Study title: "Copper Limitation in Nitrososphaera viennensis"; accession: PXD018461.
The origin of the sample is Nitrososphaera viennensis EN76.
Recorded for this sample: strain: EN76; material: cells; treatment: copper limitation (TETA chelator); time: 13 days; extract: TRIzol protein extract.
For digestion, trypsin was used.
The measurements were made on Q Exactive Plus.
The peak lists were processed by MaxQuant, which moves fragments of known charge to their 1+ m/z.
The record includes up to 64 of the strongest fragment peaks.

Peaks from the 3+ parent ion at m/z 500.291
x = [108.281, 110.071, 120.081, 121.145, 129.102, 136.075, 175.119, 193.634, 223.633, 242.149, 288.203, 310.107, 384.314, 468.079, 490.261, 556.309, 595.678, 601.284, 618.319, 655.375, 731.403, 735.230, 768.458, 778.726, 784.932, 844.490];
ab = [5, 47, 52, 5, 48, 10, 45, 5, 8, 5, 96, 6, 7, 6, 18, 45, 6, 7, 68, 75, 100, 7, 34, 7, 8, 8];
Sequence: KLADQVILQSDLR (99%)
Molecular formula: C65H115N19O21
Theoretical neutral mass: 1497.8515 Da
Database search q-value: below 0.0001
Source protein: Putative pre-mRNA processing ribonucleoprotein, snoRNA-binding domain (NVIE_017460, A0A060HHE1)
Protein positions: 236-248
Order not fixed by the main ion series: K1-Q5, S10-D11
Explained peaks:
175.119 → y1
242.149 → LQ internal
288.203 → y2
490.261 → y4
556.309 → b5
618.319 → y5
655.375 → b6
731.403 → y6
768.458 → b7
844.490 → y7